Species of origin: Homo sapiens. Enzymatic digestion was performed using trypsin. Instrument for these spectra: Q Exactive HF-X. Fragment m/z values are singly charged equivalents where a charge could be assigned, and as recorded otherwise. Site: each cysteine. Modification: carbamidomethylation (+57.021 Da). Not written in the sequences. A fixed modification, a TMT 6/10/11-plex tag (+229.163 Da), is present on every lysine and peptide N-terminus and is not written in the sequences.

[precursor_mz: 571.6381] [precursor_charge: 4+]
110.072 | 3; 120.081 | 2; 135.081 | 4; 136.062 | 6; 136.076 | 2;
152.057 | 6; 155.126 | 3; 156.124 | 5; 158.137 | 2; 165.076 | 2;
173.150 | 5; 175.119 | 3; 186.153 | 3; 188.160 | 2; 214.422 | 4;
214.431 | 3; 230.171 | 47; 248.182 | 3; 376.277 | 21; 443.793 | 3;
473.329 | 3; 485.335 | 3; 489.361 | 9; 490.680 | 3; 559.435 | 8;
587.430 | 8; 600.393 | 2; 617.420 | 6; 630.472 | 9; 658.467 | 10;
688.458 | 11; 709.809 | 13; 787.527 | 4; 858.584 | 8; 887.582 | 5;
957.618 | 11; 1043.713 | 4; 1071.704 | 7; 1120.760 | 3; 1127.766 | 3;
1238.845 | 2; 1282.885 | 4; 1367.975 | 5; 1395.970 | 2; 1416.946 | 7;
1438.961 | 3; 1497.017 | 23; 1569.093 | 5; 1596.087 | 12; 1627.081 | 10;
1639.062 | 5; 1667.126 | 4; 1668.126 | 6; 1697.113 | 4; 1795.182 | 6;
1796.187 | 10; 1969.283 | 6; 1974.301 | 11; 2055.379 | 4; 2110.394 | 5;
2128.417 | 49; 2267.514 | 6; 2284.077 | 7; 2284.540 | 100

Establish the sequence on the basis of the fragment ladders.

The precursor m/z of 571.6381 at charge 4+ translates to a neutral mass of 2282.523 Da.

Reading the y ions from the C-terminus, with water plus a proton (19.018) as the start:
y1 376.277: +357.259 = K(+229.16)
y2 489.361: +113.084 = L/I
y3 617.420: +128.059 = Q
y4 688.458: +71.038 = A
y5 787.527: +99.069 = V
y 1697.113: +909.586 = a gap of unknown composition
Last y -> MH+ (whole peptide): 586.42 = K(+229.16) with the terminal +229.16

b ions in order from the N-terminus, measured from a proton (1.007):
b1 587.430: +586.423 = K(+229.16) with the terminal +229.16
b2 658.467: +71.037 = A
b 1282.885: +624.418 = a gap of unknown composition
b 1395.970: +113.085 = L/I
b 1497.017: +101.047 = T
b 1596.087: +99.070 = V
b 1667.126: +71.039 = A
b 1795.182: +128.056 = Q
Remaining mass between the last b ion and MH+ - H2O: 470.34 = maybe K(+229.16) + L/I; order not shown

Result: KA<624.418>LTVAQLK, incomplete where a mass is shown. Mass does not tell L from I, so L stands for either.

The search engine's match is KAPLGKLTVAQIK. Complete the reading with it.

PLGK(tmt) weighs 624.416, for the gap of 624.418.
Its calculated mass is 2282.522 Da, and the precursor gives 2282.523.

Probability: 0.99
Interpreted peaks: 230.171: tag ion, 376.277: y1, 489.361: y2, 559.435: a1, 587.430: b1, 600.393: y3-17, 617.420: y3, 630.472: a2, 658.467: b2, 688.458: y4, 787.527: y5, 1282.885: b6, 1367.975: a7, 1395.970: b7, 1497.017: b8, 1596.087: b9, 1667.126: b10, 1668.126: b10 M+1, 1697.113: y12, 1795.182: b11, 1796.187: b11 M+1